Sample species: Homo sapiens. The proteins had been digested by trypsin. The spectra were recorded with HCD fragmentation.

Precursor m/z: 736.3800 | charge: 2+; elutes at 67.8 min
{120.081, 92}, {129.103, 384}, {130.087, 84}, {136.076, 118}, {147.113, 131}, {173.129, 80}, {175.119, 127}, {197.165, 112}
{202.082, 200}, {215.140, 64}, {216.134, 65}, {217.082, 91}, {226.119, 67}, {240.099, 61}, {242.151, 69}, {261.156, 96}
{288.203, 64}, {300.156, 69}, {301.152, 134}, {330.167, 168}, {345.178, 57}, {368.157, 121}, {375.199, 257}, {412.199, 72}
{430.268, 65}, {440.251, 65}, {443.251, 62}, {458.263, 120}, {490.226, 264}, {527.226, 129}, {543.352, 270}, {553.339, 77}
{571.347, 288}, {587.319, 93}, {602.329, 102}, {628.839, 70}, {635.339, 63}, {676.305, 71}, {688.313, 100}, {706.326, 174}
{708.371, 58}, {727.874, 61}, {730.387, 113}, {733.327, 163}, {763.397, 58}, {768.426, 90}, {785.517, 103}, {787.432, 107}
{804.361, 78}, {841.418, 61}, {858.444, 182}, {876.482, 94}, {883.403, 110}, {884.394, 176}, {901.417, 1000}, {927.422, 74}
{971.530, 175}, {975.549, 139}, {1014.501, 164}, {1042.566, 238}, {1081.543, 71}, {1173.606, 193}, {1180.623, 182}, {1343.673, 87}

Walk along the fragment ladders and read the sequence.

The precursor, m/z 736.3800 with charge state 2+, has neutral mass 1470.745 Da.

From the C-terminus, the y series, with water plus one proton (19.018) as its origin:
y1 147.113: +128.095 = K
y2 261.156: +114.043 = N
y3 375.199: +114.043 = N
y4 490.226: +115.027 = tentatively D
y5 676.305: +186.079 = W
y6 733.327: +57.022 = G
y7 804.361: +71.034 = A
y8 901.417: +97.056 = P
y9 1014.501: +113.084 = L/I
Subtracting the last y ion from MH+: 457.25 = a gap that this step does not resolve

b ions: N-terminus first, starting mass one proton (1.007):
b2 216.134: +215.127 = a gap consistent with K + S
b3 345.178: +129.044 = E
b4 458.263: +113.085 = L/I
b5 571.347: +113.084 = L/I

Result: <215.127>ELLPAGW<115.027>NNK, incomplete where a mass is shown. L stands for leucine or isoleucine, which have the same mass.

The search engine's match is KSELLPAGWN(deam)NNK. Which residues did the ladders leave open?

KS weighs 215.127, for the gap of 215.127.
N(deam) weighs 115.027, for the gap of 115.027.
Its calculated mass is 1470.747 Da, and the precursor gives 1470.745.

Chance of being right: 0.95
Fragment matches:
mz,ion
147.113,y1
261.156,y2
375.199,y3
490.226,y4
676.305,y5
733.327,y6
804.361,y7
901.417,y8
1014.501,y9
216.134,b2
345.178,b3
458.263,b4
571.347,b5
129.103,y1-H2O
130.087,y1-NH3
884.394,y8-NH3
440.251,b4-H2O
553.339,b5-H2O
430.268,a4
543.352,a5
727.874,prec-NH3++
226.119,int. PAG
330.167,int. SEL
412.199,int. PAGW
443.251,int. SELL
527.226,int. PAGWN(deam)